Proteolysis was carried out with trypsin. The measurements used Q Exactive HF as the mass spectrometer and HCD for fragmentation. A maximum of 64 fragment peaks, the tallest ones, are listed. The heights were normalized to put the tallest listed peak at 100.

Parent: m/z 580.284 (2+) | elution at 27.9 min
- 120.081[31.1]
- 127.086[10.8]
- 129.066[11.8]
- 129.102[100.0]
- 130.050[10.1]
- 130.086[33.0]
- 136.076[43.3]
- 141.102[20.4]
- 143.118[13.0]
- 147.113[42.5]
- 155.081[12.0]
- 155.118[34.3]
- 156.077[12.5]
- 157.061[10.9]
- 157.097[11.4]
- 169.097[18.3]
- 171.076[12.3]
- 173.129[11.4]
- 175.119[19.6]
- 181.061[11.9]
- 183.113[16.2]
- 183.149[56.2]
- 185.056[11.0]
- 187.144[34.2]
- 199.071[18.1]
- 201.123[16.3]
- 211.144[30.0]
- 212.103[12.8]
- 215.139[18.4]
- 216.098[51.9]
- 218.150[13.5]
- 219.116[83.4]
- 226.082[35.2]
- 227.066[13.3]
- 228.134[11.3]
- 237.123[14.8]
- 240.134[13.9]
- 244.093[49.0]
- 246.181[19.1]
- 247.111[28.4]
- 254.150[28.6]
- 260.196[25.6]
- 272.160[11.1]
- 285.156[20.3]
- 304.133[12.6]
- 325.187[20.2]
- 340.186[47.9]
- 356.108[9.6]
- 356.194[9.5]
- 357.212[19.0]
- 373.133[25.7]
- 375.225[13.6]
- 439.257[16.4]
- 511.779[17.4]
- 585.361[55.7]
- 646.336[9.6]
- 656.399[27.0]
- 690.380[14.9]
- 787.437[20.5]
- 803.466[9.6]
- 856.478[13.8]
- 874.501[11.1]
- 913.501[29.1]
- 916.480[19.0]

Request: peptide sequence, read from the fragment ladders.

Taking the precursor at m/z 580.284 with its charge of 2+, we get a neutral mass of 1158.553 Da.

y ladder (C-terminus first), start = water + proton (19.018):
y1 147.113: +128.095 = K
y2 246.181: +99.068 = V
y3 375.225: +129.044 = E
y5 585.361: +210.136 = a gap that may be L/I + P (this step gives no order)
y6 656.399: +71.038 = A
y7 787.437: +131.038 = M
y8 916.480: +129.043 = E
Mass difference, last y ion to MH+: 243.08 = a gap that may be D + Q, or E + N (this step gives no order)

The b series is read from the N-terminus and starts from a proton (1.007):
b2 244.093: +243.086 = a gap that may be D + Q, or E + N, or G + W (this step gives no order)
b3 373.133: +129.040 = E

Reading, N- to C-terminus: (243.086 Da)EMA(210.136 Da)EVK (unresolved stretches are given as masses).

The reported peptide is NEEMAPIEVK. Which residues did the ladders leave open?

243.086 Da is NE, whose residues add up to 243.086.
210.136 Da is PI, whose residues add up to 210.137.
Its calculated mass is 1158.559 Da, and the precursor gives 1158.553.

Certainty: almost certain
Labelled peaks: 129.102 y(1)-H2O, 585.361 y(5), 216.098 a(2), 244.093 b(2), 340.186 internal-PIE, 147.113 y(1), 226.082 b(2)-H2O, 130.086 y(1)-NH3, 656.399 y(6), 373.133 b(3), 787.437 y(7), 246.181 y(2), 916.480 y(8), 357.212 y(3)-H2O, 439.257 internal-PIEV, 375.225 y(3), 227.066 b(2)-NH3, 356.108 b(3)-NH3